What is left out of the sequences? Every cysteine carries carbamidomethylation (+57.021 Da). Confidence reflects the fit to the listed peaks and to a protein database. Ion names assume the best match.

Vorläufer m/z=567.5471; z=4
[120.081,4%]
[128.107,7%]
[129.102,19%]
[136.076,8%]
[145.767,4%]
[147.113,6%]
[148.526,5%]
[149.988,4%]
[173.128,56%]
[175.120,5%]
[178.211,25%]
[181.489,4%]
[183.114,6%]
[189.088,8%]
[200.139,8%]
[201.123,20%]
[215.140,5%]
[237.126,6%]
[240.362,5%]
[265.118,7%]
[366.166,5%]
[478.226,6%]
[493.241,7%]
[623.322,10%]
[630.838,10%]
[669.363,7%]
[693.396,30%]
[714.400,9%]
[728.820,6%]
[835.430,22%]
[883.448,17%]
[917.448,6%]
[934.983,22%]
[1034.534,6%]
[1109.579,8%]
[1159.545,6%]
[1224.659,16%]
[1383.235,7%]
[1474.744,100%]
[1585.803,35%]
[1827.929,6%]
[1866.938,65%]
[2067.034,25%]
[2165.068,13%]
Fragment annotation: 1474.74: y_12; 1866.94: y_15; 173.13: a_2; 1585.80: y_13-NH3; 693.40: y_5; 2067.03: y_17; 201.12: b_2; 883.45: y_14++; 136.08: Y immonium; 189.09: internal TS; 1109.58: y_9; 669.36: y_11++; 265.12: internal TY; 493.24: internal NSKY; 183.11: b_2-H2O; 237.13: internal TY-CO; 215.14: internal IT; 175.12: y_1
Putative peptide: VTSITYQHLDSNSKYELLR
Match probability: 90%
Other candidates: none found
Monoisotopic mass: 2266.1594 Da | Intensity explained: 63% | Cleavages seen: 8 of 18 | Protein's organism: Trichoplusia ni | Precursor neutral mass: 2266.159 Da | Stretches of unproven order: V1-T2, S3-I4, Y6-Q7, L9-D10, S11-K14, Y15-L18

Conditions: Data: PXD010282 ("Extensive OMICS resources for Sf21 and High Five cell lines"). Species listed for the study: Spodoptera frugiperda and Trichoplusia ni. Experimental condition: strain: High Five; material: cells; extract: tryptic peptides, high pH reversed-phase prefractionated; method: MaxQuant Andromeda peak list, HCD FTMS. Protease for the digest: trypsin. Processing: isotope clusters collapsed and converted to charge 1; other peaks left as measured.